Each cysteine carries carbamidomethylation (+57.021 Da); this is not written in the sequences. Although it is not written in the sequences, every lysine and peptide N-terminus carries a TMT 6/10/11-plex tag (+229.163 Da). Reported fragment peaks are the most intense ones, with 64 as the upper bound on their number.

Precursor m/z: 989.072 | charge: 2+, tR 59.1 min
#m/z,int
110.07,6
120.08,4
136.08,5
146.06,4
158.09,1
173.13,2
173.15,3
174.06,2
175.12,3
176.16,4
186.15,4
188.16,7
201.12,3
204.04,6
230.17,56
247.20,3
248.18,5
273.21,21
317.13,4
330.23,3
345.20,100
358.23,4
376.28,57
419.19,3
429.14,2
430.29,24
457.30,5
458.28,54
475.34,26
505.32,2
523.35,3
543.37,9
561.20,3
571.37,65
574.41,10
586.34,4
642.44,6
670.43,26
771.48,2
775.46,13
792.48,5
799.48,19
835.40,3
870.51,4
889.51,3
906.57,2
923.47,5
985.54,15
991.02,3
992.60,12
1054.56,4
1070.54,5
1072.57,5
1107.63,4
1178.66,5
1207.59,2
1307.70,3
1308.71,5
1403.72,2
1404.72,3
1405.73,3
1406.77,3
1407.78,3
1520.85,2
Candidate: DILVEADSLW(+31.99)VVK
Estimated confidence: fairly confident, 90%
Chemical formula: C85[13C]8H151N17[15N]2O27
Share of listed intensity explained: 79%
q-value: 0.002
Organism: Mus musculus
Residues whose order the peaks leave open: none
Assigned peaks:
mz,ion
173.13,SL-CO internal
201.12,SL internal
230.17,whole tag
345.20,b1
376.28,y1
419.19,SLW(+31.99) internal
430.29,a2
458.28,b2
475.34,y2
543.37,a3
571.37,b3
574.41,y3
642.44,a4
670.43,b4
771.48,a5
775.46,y4-NH3
792.48,y4
799.48,b5
870.51,b6
985.54,b7
992.60,y6
1054.56,b8-H2O
1072.57,b8
1107.63,y7
1178.66,y8
1307.70,y9
1403.72,b10
1406.77,y10
1407.78,y10 M+1

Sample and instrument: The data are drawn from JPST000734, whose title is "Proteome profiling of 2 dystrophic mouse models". Taxon: Mus musculus. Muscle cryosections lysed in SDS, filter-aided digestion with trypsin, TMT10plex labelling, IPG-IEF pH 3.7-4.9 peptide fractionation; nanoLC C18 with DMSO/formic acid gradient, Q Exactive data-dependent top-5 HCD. Experimental condition: strain: C57BL/6 background; material: tibialis anterior muscle; health: mixed: healthy and Duchenne muscular dystrophy models; time: 80 weeks of age; multiplexed genotypes: wild type, mdx, mdx52 (3 mice each); fraction: IEF fraction 16. Protease used: trypsin. Which instrument and fragmentation? Q Exactive and HCD.